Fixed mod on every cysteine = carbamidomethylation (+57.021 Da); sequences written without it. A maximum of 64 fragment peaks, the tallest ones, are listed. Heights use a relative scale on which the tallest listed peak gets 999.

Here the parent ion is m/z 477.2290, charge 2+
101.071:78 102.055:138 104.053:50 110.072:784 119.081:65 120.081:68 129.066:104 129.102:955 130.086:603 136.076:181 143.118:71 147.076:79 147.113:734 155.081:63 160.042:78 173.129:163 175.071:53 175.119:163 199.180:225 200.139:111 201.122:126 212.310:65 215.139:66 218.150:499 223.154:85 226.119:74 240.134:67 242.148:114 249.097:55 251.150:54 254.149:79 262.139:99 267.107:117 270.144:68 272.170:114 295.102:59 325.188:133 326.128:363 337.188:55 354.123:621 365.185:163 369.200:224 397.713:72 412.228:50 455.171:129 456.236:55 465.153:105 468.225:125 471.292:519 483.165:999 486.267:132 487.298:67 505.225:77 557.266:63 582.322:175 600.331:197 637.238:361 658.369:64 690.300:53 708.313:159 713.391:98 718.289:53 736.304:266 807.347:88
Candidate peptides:
#1 [Formyl]-MGHEPGVAK - good, 90%
PTMs: formylation on the N-terminus
Bond coverage: 7 of 8
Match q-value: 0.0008
From protein: Claudin-11 (Cldn11, Q60771)
Residues: 108-116
Protein's organism: Mus musculus
Stretches of unproven order: P5-G6
Assigned peaks: y1 at 147.113, y2 at 218.150, y5 at 471.292, y6 at 600.331, y7 2+ at 369.200, y8 2+ at 397.713, b1 at 160.042, b3 at 354.123, b4 at 483.165, b6 at 637.238, b7 at 736.304, b8 at 807.347, y1-H2O at 129.102, y1-NH3 at 130.086, y2-H2O at 200.139, y2-NH3 at 201.122, y6-H2O at 582.322, b4-H2O at 465.153, b7-H2O at 718.289, a3 at 326.128, a4 at 455.171, a7 at 708.313, precursor-H2O 2+ at 468.225, internal PG at 155.081, internal HE-H2O at 249.097, internal PGV at 254.149, internal HE at 267.107, internal PGVA at 325.188, E immonium at 102.055, M immonium at 104.053, H immonium at 110.072

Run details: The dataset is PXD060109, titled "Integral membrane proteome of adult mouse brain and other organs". The sample originates from Mus musculus. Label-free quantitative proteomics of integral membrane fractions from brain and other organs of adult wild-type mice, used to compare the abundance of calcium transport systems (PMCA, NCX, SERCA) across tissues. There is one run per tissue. Protein digestion was performed with trypsin.